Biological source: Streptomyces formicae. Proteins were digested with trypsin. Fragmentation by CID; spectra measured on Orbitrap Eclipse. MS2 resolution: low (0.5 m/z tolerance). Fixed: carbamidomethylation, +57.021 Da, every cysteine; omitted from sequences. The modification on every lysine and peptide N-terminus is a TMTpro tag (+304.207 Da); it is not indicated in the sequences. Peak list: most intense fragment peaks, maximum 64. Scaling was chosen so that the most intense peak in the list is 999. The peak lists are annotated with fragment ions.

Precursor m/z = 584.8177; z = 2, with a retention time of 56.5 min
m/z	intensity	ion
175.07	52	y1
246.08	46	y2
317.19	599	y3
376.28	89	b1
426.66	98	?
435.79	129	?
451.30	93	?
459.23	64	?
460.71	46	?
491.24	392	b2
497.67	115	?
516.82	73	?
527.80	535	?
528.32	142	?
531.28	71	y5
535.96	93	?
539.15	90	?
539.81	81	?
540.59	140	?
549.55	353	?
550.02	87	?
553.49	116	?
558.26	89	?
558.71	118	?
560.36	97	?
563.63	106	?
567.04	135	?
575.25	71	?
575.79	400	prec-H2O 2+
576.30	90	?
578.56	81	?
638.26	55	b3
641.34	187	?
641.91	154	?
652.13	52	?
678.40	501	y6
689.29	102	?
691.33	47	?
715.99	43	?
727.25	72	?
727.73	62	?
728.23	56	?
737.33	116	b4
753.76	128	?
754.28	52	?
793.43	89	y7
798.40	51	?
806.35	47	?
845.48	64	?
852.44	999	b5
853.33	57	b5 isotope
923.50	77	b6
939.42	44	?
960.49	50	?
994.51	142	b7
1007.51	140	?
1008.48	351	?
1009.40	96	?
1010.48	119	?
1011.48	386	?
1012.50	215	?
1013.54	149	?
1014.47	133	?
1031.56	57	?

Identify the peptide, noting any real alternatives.
ADFVDAAR (prob. 99%)

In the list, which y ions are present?
y1, y2, y3, y5, y6 and y7.

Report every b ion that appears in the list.
b1, b2, b3, b4, b5, b6 and b7.

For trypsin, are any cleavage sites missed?
Missed sites: 0.